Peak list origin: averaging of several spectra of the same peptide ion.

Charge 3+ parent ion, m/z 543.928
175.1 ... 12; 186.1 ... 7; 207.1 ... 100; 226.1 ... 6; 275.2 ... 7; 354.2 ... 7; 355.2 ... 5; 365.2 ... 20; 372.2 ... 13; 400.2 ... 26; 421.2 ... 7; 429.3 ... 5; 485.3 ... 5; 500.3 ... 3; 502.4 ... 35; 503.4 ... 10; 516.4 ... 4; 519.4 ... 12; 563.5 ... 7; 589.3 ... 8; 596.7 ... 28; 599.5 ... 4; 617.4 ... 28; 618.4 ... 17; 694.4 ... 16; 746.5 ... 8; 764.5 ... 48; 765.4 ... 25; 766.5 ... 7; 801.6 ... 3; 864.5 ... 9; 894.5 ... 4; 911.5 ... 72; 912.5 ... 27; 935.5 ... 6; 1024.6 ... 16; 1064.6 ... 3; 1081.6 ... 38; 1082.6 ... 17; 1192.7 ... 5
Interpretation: YAADQGLFFDHFAK
Est. probability: 0.99
Modified residues: none | Molecular formula: C78H104N18O21 | Monoisotopic mass: 1628.7623 Da | Intensity explained: 76% | Stretches of unproven order: Y1-D4, F12-K14
Peak identities: 207.1: a(2), 275.2: b(5)++, 365.2: y(3), 421.2: b(4), 485.3: y(4)-NH3, 502.4: y(4), 503.4: y(4) isotope, 589.3: b(6)-NH3, 596.7: y(10)-H2O++ or y(10)-NH3++, 599.5: y(5)-H2O, 617.4: y(5), 746.5: y(6)-H2O, 764.5: y(6), 765.4: y(6) isotope, 894.5: y(7)-NH3, 911.5: y(7), 912.5: y(7) isotope, 1024.6: y(8), 1064.6: y(9)-NH3, 1081.6: y(9), 1082.6: y(9) isotope, 1192.7: y(10)-NH3

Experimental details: Organism of origin: Zea mays. The spectra were recorded with HCD fragmentation. The fragment scans are low resolution (about ±0.5 m/z).